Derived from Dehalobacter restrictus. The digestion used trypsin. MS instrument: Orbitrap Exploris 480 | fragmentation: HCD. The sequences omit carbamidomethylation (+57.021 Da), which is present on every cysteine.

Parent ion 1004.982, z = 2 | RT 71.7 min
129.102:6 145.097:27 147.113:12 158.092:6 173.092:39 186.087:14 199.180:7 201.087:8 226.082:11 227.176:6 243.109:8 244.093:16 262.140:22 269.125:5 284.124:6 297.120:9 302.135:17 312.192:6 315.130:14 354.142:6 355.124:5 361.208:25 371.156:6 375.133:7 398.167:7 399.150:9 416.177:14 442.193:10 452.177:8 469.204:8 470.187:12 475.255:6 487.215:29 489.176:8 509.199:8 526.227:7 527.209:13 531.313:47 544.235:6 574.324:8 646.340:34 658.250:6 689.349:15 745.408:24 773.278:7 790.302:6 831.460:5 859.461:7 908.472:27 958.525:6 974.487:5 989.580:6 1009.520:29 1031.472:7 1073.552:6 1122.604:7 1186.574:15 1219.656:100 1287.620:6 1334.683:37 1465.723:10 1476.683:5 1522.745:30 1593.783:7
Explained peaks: 147.113 [y1 +K], 262.140 [y2 +D], 361.208 [y3 +V], 531.313 [y5 +GI], 646.340 [y6 +D], 745.408 [y7 +V], 908.472 [y8 +Y], 1009.520 [y9 +T], 1122.604 [y10 +L], 1219.656 [y11 +P], 1334.683 [y12 +D], 1465.723 [y13 +M], 1522.745 [y14 +G], 1593.783 [y15 +A], 173.092 [b2 +TA], 302.135 [b3 +E], 416.177 [b4 +N], 487.215 [b5 +A], 544.235 [b6 +G], 790.302 [b8 +MD], 129.102 [y1-18], 284.124 [b3-18], 398.167 [b4-18], 399.150 [b4-17], 469.204 [b5-18], 470.187 [b5-17], 526.227 [b6-18], 527.209 [b6-17], 658.250 [b7-17], 773.278 [b8-17], 145.097 [a2], 158.092 [internal NA-28], 186.087 [internal NA], 201.087 [internal AE], 226.082 [internal EN-18], 243.109 [internal NAG], 244.093 [internal EN], 297.120 [internal AEN-18], 312.192 [internal PLT], 315.130 [internal AEN], 375.133 [internal AGMD], 475.255 [internal PLTY], 574.324 [internal PLTYV], 689.349 [internal PLTYVD]
Best match: TAENAGMDPLTYVDGIVDK [secure, 99%]
Explained intensity: 85%
Bond coverage: 16 of 18
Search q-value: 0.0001
Source protein: Methionine--tRNA ligase (metG, A0A857DEP2)
Location: 57-75
Measured neutral mass: 2007.949 Da